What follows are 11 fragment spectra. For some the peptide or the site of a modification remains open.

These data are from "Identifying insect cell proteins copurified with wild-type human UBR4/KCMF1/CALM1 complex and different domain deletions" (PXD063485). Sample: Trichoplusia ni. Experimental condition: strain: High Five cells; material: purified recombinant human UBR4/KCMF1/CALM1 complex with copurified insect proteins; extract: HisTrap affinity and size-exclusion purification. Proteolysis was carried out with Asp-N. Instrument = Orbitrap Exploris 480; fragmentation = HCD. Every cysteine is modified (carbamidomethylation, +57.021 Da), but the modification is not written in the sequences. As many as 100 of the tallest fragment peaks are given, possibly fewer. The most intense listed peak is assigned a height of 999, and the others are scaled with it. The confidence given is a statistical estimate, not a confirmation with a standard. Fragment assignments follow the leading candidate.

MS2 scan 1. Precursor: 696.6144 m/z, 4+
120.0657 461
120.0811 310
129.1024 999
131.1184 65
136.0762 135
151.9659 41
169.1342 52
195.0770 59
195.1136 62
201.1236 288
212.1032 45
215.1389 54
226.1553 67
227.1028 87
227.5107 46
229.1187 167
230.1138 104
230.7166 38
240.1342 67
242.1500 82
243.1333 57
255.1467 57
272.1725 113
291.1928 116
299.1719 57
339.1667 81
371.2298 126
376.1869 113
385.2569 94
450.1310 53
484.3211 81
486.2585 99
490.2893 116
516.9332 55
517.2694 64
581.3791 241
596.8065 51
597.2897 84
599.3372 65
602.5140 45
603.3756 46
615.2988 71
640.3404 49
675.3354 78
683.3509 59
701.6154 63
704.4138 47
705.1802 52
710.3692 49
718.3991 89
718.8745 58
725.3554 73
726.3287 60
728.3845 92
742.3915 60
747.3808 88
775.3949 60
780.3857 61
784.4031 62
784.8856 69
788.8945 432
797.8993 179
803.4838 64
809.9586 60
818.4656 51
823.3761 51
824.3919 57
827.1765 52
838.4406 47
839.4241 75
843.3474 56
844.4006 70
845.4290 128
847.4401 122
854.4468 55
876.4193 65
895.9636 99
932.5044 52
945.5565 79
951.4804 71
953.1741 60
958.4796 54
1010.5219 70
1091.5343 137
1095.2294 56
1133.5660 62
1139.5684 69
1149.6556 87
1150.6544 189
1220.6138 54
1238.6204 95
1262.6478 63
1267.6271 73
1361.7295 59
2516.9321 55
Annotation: y1 = 120.0657 | y4 = 490.2893 | y5 = 603.3756 | y6 = 718.3991 | y7 = 847.4401 | b2 = 229.1187 | b3 = 376.1869 | b6 = 823.3761 | b7 = 951.4804 | b10 = 1238.6204 | b12^2+ = 718.8745 | b13^2+ = 747.3808 | b14^2+ = 797.8993 | b15^2+ = 854.4468 | y2-18 = 215.1389 | y8-17 = 958.4796 | b9-18 = 1133.5660 | b10-18 = 1220.6138 | b14-18^2+ = 788.8945 | b15-18^2+ = 845.4290 | b16-18^2+ = 895.9636 | b22-17^2+ = 1267.6271 | a2 = 201.1236 | int IKE = 371.2298 | int EDIK = 486.2585 | Imm-F = 120.0811 | Imm-Y = 136.0762
First choice: DLFYHFKSISPTGTITQEDIKEIT
Reliability: 0.90
Modified residues: none; Molecular formula: C127H195N29O41; Bonds covered: 14 of 23; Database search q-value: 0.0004; Source protein: Rho GTPase-activating protein 190 isoform X1 (LOC113498072, A0A7E5VZJ4)

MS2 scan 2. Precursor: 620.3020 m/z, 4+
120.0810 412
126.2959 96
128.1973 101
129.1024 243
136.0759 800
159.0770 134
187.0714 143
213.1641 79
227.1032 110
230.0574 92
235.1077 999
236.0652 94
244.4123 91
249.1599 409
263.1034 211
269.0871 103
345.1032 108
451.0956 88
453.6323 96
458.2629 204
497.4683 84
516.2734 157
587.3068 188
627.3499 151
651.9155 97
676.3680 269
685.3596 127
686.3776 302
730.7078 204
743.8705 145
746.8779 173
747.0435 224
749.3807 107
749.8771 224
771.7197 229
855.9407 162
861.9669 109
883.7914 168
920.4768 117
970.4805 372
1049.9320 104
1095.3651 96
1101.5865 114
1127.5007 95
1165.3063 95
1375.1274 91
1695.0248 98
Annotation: y4 = 516.2734 | y5 = 587.3068 | y6 = 686.3776 | y8^2+ = 458.2629 | y10 = 1101.5865 | y12^2+ = 676.3680 | y15^2+ = 855.9407 | y17^2+ = 970.4805 | b2 = 263.1034 | a2 = 235.1077 | int AD-28 = 159.0770 | int AD = 187.0714 | int DND = 345.1032 | Imm-F = 120.0810 | Imm-Y = 136.0759
First choice: DFYIDNDMIHIADTKVAHRFG
Reliability: 0.90
Modified residues: none; Molecular formula: C111H164N30O33S; Bonds covered: 9 of 20; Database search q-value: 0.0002; Source protein: Eukaryotic translation initiation factor 3 subunit L (LOC113496841, A0A7E5VUJ5)

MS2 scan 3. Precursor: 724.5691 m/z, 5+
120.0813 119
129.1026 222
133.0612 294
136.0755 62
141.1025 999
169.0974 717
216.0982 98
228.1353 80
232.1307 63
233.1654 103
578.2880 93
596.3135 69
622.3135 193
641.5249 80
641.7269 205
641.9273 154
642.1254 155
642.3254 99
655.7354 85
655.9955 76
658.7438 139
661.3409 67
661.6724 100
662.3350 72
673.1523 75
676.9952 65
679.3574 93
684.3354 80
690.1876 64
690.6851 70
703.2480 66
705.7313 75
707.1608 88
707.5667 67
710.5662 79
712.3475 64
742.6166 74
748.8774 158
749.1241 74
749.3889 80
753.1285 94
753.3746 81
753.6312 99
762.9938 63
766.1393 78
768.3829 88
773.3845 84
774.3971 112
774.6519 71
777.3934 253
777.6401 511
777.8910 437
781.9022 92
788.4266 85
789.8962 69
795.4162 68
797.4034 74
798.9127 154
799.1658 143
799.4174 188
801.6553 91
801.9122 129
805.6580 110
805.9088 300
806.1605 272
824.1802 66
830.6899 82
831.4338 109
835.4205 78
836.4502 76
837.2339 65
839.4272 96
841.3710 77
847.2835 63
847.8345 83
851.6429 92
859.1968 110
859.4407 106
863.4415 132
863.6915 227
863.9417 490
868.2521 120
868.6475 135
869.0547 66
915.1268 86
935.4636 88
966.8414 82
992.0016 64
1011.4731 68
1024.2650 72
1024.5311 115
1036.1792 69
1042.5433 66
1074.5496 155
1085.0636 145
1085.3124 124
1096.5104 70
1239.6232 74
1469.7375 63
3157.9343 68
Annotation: y1 = 133.0612 | y2 = 232.1307 | y5 = 596.3135 | y13 = 1469.7375 | y19^2+ = 1042.5433 | b2 = 169.0974 | b12^2+ = 662.3350 | b14^2+ = 768.3829 | y23-17^2+ = 1239.6232 | a2 = 141.1025 | Imm-Y = 136.0755
First choice: APPPEYDKEPKAPDKSATNISTEDSKLIHNLVN
Reliability: 0.60

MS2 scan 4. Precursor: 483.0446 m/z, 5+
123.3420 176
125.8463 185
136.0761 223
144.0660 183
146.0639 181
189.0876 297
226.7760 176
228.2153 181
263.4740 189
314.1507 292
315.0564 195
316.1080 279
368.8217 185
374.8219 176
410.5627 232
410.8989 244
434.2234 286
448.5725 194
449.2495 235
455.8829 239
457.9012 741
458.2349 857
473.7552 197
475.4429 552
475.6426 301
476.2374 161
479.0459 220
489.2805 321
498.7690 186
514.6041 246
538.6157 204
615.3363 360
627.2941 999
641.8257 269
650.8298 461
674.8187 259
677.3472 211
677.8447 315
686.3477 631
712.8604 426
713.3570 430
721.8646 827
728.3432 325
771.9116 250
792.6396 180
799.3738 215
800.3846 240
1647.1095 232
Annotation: y2 = 316.1080 | y5 = 627.2941 | y5^2+ = 314.1507 | y6 = 728.3432 | y7 = 799.3738 | b14^2+ = 650.8298 | b14^3+ = 434.2234 | b15^2+ = 686.3477 | b15^3+ = 457.9012 | b16^2+ = 721.8646 | b17^3+ = 514.6041 | y9-18^2+ = 476.2374 | b14-18^2+ = 641.8257 | b15-18^2+ = 677.3472 | b16-18^2+ = 712.8604 | b16-17^2+ = 713.3570 | int PLTH = 449.2495 | b15^3+ isotope = 458.2349 | b15-18^2+ isotope = 677.8447
First choice: DRSRRAGSGVGSGGAAVAATPLTHC
Reliability: 0.90
Modified residues: only the fixed ones; Molecular formula: C96H163N37O34S; Bonds covered: 8 of 24; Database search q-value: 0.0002; Source protein: PHD finger protein 14 isoform X1 (LOC113500783, A0A7E5WAL0)

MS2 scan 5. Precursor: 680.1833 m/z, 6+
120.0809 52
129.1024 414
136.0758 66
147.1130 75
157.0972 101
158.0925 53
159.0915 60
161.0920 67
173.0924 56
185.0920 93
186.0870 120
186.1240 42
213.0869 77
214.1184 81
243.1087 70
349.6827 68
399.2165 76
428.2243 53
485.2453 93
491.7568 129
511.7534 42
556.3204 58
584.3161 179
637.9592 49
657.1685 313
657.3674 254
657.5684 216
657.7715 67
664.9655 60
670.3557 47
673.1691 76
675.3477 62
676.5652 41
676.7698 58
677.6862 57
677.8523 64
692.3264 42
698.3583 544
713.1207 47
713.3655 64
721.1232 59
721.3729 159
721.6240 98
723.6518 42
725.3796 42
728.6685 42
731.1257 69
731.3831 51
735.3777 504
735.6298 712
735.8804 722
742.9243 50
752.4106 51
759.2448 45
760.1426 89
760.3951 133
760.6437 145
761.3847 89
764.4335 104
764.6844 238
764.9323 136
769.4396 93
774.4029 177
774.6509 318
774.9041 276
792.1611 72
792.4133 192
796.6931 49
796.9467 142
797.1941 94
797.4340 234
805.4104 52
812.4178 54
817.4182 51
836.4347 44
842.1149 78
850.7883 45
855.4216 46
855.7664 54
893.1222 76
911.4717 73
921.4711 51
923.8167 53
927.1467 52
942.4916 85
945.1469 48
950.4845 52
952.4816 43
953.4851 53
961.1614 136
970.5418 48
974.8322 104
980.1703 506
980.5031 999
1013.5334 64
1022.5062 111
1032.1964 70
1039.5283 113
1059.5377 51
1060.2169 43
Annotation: y2 = 161.0920 | y15^3+ = 556.3204 | y22^3+ = 842.1149 | y26^3+ = 961.1614 | y27^3+ = 980.1703 | y29^3+ = 1032.1964 | b4 = 428.2243 | b5 = 485.2453 | b6 = 584.3161 | b7 = 698.3583 | b7^2+ = 349.6827 | b8 = 797.4340 | b8^2+ = 399.2165 | b9 = 911.4717 | b10^2+ = 491.7568 | b11 = 1039.5283 | b11-17 = 1022.5062 | b11-17^2+ = 511.7534 | int GVG = 214.1184 | int NAG = 243.1087 | Imm-W = 159.0915 | y27^3+ isotope = 980.5031
First choice: DRGVGVNVNAGVGGGGWGEEEERKPRPIGTERAWKLTAA
Reliability: 0.90
Modified residues: none; Molecular formula: C175H279N57O56; Bonds covered: 13 of 38; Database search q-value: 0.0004; Source protein: Ankyrin repeat domain-containing protein 17 isoform X1 (LOC113496677, A0A7E5VUF2)

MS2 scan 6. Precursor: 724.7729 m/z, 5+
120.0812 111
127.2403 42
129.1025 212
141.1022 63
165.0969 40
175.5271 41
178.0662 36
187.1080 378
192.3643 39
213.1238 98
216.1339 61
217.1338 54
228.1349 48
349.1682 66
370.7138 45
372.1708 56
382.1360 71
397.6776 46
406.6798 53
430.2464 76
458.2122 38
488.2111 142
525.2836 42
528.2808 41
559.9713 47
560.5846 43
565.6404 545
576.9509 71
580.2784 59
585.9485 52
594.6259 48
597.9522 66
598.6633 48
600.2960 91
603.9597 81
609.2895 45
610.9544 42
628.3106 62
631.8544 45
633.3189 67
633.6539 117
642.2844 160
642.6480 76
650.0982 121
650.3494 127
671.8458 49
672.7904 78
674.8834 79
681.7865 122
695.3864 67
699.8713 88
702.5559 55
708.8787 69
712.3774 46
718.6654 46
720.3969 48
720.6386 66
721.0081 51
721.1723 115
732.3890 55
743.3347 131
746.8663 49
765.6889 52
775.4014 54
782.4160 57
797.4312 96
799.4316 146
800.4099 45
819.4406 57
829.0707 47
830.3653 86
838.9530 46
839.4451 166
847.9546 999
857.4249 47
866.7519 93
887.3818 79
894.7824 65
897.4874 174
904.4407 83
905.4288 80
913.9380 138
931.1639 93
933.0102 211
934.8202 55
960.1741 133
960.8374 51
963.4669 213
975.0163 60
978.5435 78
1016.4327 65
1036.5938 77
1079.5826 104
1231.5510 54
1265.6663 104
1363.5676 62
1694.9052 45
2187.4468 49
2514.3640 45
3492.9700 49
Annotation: y8 = 978.5435 | y9 = 1079.5826 | y10 = 1265.6663 | y13^2+ = 799.4316 | y14 = 1694.9052 | y14^2+ = 847.9546 | y14^3+ = 565.6404 | y15^2+ = 897.4874 | y15^3+ = 598.6633 | y16^2+ = 933.0102 | b4 = 488.2111 | b6 = 642.2844 | b7 = 743.3347 | b7^2+ = 372.1708 | b8 = 830.3653 | b9 = 887.3818 | b10 = 1016.4327 | b12 = 1231.5510 | b17^3+ = 585.9485 | b18^2+ = 913.9380 | b19^2+ = 963.4669 | b19^3+ = 642.6480 | y14-18^2+ = 838.9530 | y14-17^2+ = 839.4451 | b8-18^2+ = 406.6798 | b18-17^2+ = 905.4288 | precursor-18^5+ = 721.1723 | int SK = 216.1339 | int PFGK = 430.2464 | Imm-F = 120.0812
First choice: DRSEPGTSGESKPKNNAAVPFGKWTATNRKEFL
Reliability: 0.90
Modified residues: none; Molecular formula: C158H247N47O51; Bonds covered: 14 of 32; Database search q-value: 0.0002; Source protein: Titin homolog (LOC113500926, A0A7E5WB68)

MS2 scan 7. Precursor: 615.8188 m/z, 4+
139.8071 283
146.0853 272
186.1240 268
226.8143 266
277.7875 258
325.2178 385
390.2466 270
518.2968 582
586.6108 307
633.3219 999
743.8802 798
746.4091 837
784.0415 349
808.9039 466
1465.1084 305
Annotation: y4 = 518.2968 | y5 = 633.3219 | y6 = 746.4091 | y14^2+ = 808.9039 | b13^2+ = 743.8802 | y3-18^2+ = 186.1240
First choice: (ac)-SERLKSTINVSNDEVIDEITR
Reliability: 0.90
Modified residues: acetylation on the N-terminus; Molecular formula: C102H174N30O40; Bonds covered: 5 of 20; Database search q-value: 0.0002

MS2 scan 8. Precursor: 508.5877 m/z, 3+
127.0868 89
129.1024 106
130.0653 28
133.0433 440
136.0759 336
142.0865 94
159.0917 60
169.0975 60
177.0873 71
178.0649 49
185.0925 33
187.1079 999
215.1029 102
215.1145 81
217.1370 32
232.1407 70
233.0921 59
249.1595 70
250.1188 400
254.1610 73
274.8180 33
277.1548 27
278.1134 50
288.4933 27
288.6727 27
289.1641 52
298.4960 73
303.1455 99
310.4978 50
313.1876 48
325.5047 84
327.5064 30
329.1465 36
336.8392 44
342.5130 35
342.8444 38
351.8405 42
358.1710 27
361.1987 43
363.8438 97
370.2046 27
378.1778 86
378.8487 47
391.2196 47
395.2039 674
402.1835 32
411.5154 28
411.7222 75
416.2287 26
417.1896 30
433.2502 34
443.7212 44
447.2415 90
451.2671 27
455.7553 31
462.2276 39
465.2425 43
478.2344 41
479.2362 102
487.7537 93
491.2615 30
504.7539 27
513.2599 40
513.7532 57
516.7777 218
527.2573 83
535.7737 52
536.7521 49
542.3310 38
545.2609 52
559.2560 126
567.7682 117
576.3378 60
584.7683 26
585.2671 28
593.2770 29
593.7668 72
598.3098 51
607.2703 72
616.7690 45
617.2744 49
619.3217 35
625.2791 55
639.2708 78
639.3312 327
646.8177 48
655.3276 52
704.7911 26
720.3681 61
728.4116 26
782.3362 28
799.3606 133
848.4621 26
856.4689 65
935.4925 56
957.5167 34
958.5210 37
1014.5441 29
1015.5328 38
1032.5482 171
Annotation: y2 = 177.0873 | y5 = 619.3217 | y6 = 720.3681 | y7 = 848.4621 | y8 = 935.4925 | y9 = 1032.5482 | y9^2+ = 516.7777 | y10^2+ = 598.3098 | y11^2+ = 655.3276 | b2 = 215.1029 | b3 = 329.1465 | y9-18 = 1014.5441 | y11-17^2+ = 646.8177 | a2 = 187.1079 | int PSK = 313.1876 | int TKW = 416.2287 | int PSKTK = 542.3310 | int PSKTKW = 728.4116 | Imm-Y = 136.0759 | Imm-W = 159.0917
First choice: DVNYPSKTKWQTG
Reliability: 0.99
Modified residues: none; Molecular formula: C68H102N18O22; Bonds covered: 8 of 12; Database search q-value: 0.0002; Source protein: Titin isoform X1 (LOC113495447, A0A7E5VNR1)

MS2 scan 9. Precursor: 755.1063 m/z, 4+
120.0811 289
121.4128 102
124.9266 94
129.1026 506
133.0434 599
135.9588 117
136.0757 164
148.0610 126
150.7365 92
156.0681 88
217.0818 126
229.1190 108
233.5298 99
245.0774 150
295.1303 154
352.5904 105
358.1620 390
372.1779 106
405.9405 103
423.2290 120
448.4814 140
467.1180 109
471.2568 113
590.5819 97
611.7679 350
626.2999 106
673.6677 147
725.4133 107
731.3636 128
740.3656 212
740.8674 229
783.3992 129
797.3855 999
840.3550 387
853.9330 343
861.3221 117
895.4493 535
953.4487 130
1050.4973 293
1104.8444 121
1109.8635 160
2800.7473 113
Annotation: y1 = 148.0610 | y2 = 295.1303 | y3 = 423.2290 | y6 = 840.3550 | y7 = 953.4487 | y8 = 1050.4973 | b2 = 245.0774 | b3 = 358.1620 | b13^2+ = 740.3656 | b14^2+ = 797.3855 | b15^2+ = 853.9330 | b13-18^2+ = 731.3636 | b16-18^2+ = 895.4493 | a2 = 217.0818 | Imm-F = 120.0811 | Imm-C(cam) = 133.0434 | Imm-Y = 136.0757 | b13^2+ isotope = 740.8674
First choice: DELIYHSAIHATQNLTCPLCQEKFE
Reliability: 0.90
Modified residues: only the fixed ones; Molecular formula: C131H201N35O43S2; Bonds covered: 11 of 24; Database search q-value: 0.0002; Source protein: RE1-silencing transcription factor-like isoform X4 (LOC113493546, A0A7E5VGK3)

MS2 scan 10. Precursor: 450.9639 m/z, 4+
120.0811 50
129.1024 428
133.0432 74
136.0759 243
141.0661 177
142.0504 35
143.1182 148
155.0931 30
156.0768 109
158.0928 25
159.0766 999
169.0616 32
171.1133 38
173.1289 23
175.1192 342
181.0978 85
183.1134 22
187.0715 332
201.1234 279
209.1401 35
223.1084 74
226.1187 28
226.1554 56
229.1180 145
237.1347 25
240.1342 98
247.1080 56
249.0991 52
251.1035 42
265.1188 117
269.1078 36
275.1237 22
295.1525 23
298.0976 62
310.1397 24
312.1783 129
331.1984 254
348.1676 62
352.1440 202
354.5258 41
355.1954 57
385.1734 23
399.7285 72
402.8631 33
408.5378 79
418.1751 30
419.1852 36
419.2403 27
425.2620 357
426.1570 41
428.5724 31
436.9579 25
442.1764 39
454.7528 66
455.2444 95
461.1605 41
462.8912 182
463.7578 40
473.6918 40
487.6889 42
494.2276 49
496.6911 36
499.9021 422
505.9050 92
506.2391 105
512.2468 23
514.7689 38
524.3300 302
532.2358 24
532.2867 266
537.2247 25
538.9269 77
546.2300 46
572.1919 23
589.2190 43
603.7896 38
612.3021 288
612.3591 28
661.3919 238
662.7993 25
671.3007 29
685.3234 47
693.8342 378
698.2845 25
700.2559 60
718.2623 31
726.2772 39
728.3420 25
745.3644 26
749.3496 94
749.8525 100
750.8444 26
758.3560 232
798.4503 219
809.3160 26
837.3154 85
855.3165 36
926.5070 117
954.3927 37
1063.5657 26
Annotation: y1 = 175.1192 | y2 = 312.1783 | y3 = 425.2620 | y4 = 524.3300 | y5 = 661.3919 | y5^2+ = 331.1984 | y6 = 798.4503 | y6^2+ = 399.7285 | y7 = 926.5070 | y7^2+ = 463.7578 | y8 = 1063.5657 | y8^2+ = 532.2867 | y8^3+ = 355.1954 | y9^2+ = 612.3021 | y9^3+ = 408.5378 | y10^2+ = 693.8342 | y10^3+ = 462.8912 | y11^2+ = 758.3560 | y11^3+ = 505.9050 | y12^3+ = 538.9269 | b2 = 187.0715 | y1-17 = 158.0928 | y2-17 = 295.1525 | y7-17^2+ = 455.2444 | y9-17^2+ = 603.7896 | y10-17^2+ = 685.3234 | y11-18^2+ = 749.3496 | b2-18 = 169.0616 | a2 = 159.0766 | int AV-28 = 143.1182 | int AV = 171.1133 | int VE-28 = 201.1234 | int HV-28 = 209.1401 | int VE = 229.1180 | int HV = 237.1347 | int HH = 275.1237 | int CH = 298.0976 | int CHQ = 426.1570 | int YCH = 461.1605 | int YCHQ = 589.2190 | Imm-C(cam) = 133.0432 | Imm-Y = 136.0759 | y11^3+ isotope = 506.2391 | y11-18^2+ isotope = 749.8525
First choice: DAVEYCHQHHVIHR
Reliability: 0.99
Modified residues: only the fixed ones; Molecular formula: C77H113N27O22S; Bonds covered: 12 of 13; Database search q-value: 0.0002; Source protein: Aurora kinase (LOC113499204, A0A7E5W4E2)

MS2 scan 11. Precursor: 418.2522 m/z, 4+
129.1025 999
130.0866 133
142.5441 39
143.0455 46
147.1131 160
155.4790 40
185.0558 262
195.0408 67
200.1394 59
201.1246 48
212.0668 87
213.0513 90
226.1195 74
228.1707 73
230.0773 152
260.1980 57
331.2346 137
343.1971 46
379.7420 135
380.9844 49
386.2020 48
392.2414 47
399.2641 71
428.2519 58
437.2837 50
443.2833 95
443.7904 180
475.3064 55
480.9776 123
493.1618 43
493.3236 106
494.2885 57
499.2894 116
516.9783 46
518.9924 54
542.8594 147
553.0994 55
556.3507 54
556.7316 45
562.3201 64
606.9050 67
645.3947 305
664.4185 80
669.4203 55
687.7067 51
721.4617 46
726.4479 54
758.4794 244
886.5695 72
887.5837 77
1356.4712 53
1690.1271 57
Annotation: y1 = 147.1131 | y2 = 260.1980 | y3 = 331.2346 | y6 = 645.3947 | y7 = 758.4794 | y7^2+ = 379.7420 | y8 = 886.5695 | y8^2+ = 443.7904 | y9^2+ = 493.3236 | y10^2+ = 542.8594 | y11^2+ = 606.9050 | y12^2+ = 664.4185 | y12^3+ = 443.2833 | y13^3+ = 480.9776 | y14^3+ = 518.9924 | b2 = 230.0773 | y1-18 = 129.1025 | y1-17 = 130.0866 | b2-18 = 212.0668 | b2-17 = 213.0513 | int KA = 200.1394 | int KV = 228.1707 | int DKV = 343.1971 | int GEKA = 386.2020 | int KLGE = 428.2519
First choice: DNLDKVVKLGEKAIK
Reliability: 0.99
Modified residues: none; Molecular formula: C74H132N20O23; Bonds covered: 12 of 14; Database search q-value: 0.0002; Source protein: Uncharacterized protein LOC113494451 isoform X1 (LOC113494451, A0A7E5VJY2)